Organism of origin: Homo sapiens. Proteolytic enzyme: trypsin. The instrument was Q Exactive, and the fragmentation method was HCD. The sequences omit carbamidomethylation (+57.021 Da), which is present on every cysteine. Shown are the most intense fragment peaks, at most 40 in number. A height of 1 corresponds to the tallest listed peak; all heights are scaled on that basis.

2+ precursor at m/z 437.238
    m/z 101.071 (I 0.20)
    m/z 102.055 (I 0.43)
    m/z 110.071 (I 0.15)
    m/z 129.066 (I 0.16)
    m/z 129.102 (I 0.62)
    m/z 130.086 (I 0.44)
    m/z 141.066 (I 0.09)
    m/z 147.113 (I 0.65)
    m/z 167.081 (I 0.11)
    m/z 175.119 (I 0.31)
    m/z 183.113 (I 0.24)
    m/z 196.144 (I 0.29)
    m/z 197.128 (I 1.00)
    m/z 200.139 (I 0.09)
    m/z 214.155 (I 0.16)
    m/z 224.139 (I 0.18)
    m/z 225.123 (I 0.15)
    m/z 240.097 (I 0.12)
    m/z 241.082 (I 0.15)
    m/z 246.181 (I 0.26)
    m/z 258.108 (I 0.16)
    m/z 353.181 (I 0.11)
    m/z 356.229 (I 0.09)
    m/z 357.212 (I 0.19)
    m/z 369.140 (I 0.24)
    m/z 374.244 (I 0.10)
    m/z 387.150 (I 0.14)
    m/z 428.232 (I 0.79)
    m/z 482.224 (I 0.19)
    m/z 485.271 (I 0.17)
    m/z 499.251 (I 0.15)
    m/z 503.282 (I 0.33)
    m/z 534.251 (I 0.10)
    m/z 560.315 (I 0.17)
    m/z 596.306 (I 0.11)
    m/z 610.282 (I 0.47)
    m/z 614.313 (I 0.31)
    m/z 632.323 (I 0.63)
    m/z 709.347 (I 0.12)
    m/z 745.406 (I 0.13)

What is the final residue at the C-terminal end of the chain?
Lysine (K).

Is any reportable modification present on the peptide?
None to report.

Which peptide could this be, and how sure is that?
QLEEQVK
Match probability: 99%

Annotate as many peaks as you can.
a1	101.07
Imm-E	102.06
y1-18	129.10
y1-17	130.09
y1	147.11
a2	214.16
b2-18	224.14
b2-17	225.12
internal EQ-18	240.10
y2	246.18
internal EQ	258.11
b3-18	353.18
y3-18	356.23
y3-17	357.21
internal EEQ-18	369.14
y3	374.24
internal EEQ	387.15
parent-18^2+	428.23
b4-18	482.22
y4-18	485.27
y4	503.28
b5-18	610.28
y5-18	614.31
y5	632.32
b6-18	709.35
y6	745.41

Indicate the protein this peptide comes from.
KN motif and ankyrin repeat domain-containing protein 2 (KANK2, Q63ZY3), residues 201 to 207.

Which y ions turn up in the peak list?
y1, y2, y3, y4, y5 and y6.